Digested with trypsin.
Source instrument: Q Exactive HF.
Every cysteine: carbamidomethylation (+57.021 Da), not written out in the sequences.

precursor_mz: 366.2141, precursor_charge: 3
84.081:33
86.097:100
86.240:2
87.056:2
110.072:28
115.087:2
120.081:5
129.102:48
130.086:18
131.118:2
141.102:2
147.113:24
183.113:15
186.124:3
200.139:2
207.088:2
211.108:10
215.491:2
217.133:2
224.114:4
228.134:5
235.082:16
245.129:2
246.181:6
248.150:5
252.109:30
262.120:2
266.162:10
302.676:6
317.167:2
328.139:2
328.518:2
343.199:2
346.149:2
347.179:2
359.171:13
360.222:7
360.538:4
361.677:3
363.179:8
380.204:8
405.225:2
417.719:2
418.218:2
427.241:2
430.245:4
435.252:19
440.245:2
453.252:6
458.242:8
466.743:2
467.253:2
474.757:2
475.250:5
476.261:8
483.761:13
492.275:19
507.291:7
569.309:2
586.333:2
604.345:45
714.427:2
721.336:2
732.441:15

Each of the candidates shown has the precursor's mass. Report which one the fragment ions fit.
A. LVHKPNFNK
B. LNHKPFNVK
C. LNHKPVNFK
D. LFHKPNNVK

B

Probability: 99%
What each peak is:
84.08,Imm-K-NH3
86.10,Imm-L/I
87.06,Imm-N
110.07,Imm-H
120.08,Imm-F
129.10,y1-H2O
130.09,y1-NH3
147.11,y1
200.14,a2
211.11,b2-NH3
217.13,int PF-CO
224.11,int NH-CO
228.13,b2
245.13,int PF
246.18,y2
252.11,int NH
262.12,int FN
266.16,int HK
302.68,y5++
328.52,y8+++
343.20,y3-NH3
347.18,b3-H2O
359.17,int PFN
360.22,y3
360.54,precursor-NH3+++
380.20,int NHK
417.72,b7-NH3++
418.22,b7-NH3++ iso1
435.25,y7++
458.24,int PFNV
467.25,b8-NH3++
476.26,b4-NH3
483.76,y8-NH3++
492.28,y8++
507.29,y4
604.35,y5
732.44,y6